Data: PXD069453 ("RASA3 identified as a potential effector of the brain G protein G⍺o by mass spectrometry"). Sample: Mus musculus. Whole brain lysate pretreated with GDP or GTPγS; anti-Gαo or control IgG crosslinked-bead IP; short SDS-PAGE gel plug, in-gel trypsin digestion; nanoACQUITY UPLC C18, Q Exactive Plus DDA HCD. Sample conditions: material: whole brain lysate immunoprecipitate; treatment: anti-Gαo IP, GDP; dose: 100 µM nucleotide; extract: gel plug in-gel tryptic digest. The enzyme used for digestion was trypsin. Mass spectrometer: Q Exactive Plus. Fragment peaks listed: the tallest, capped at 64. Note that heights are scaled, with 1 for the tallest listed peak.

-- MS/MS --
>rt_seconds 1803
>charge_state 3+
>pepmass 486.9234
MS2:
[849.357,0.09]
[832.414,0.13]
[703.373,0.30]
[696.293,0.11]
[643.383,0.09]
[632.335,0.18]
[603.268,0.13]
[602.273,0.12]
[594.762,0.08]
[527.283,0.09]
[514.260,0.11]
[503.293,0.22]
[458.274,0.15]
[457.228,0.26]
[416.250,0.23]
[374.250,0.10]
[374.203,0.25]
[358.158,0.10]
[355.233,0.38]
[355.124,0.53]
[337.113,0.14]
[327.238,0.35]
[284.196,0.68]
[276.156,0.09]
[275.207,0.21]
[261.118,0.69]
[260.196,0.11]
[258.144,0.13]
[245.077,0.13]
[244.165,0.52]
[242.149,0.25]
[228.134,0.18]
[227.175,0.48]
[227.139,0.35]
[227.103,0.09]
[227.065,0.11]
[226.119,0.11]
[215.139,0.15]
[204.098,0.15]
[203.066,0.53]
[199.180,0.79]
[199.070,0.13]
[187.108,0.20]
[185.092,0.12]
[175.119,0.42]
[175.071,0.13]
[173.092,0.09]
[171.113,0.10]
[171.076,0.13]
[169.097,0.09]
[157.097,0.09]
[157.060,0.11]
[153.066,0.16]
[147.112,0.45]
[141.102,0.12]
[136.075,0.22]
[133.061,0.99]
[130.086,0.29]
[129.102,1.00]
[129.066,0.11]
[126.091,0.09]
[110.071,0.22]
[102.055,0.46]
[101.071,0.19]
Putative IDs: no peptide assigned
Neutral mass: 1457.748 Da